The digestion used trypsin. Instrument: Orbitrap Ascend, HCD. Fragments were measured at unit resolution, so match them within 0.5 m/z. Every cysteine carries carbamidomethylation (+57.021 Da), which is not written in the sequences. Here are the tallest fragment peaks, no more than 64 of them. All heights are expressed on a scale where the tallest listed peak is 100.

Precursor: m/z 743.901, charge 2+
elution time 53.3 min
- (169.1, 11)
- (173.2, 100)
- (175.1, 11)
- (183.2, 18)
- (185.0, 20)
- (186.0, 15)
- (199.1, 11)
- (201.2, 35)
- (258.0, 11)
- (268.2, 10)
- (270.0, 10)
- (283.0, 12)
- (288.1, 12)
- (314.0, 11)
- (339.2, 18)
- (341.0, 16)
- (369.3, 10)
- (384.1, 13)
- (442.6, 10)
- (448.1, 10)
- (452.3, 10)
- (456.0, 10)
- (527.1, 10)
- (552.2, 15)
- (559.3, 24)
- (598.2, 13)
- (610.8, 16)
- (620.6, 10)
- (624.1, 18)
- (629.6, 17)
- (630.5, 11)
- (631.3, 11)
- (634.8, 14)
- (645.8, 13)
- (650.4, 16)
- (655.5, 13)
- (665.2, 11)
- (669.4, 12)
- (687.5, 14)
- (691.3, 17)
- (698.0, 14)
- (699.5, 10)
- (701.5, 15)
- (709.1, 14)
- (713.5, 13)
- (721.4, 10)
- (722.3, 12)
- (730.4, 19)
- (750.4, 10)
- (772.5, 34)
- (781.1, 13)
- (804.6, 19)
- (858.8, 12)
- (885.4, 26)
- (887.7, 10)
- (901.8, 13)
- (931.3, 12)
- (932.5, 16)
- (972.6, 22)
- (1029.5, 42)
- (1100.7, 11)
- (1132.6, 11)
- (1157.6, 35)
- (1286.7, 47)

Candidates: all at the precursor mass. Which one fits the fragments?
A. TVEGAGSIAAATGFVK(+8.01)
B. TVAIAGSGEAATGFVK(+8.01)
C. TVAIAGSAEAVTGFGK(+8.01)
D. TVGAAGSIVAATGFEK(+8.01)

Option: A; peptide: TVEGAGSIAAATGFVK(+8.01).

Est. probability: 99%
Interpreted peaks: 559.3 -> y5 | 701.5 -> y7 | 772.5 -> y8 | 885.4 -> y9 | 972.6 -> y10 | 1100.7 -> y12 | 1157.6 -> y13 | 1286.7 -> y14 | 201.2 -> b2 | 384.1 -> y3-NH3 | 183.2 -> b2-H2O | 369.3 -> b4-H2O | 173.2 -> a2 | 1029.5 -> y11 or b12